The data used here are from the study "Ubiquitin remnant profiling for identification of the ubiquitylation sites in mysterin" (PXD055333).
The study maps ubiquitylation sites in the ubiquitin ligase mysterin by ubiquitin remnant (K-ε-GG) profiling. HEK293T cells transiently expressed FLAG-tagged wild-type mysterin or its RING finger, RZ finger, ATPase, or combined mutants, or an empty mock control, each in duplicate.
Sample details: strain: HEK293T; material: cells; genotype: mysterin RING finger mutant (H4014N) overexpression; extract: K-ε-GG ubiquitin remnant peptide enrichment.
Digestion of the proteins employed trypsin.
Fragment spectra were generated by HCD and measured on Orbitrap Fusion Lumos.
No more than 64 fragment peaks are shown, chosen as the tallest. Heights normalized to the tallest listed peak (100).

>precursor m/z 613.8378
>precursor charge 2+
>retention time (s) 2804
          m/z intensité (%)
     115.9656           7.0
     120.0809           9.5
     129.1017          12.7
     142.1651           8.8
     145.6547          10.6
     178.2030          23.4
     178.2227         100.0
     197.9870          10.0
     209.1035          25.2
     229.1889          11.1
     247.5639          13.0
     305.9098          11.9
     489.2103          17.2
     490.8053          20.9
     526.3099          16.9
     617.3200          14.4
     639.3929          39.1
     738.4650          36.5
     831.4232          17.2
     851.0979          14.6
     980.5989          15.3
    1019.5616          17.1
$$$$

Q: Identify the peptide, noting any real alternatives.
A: DMK(+114.04)VLHTIR
Reliability: very high, 99%

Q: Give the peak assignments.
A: 489.2103 b3; 490.8053 y7^2; 526.3099 y4; 639.3929 y5; 738.4650 y6; 980.5989 y7

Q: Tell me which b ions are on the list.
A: b3.

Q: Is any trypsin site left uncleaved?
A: No site was missed.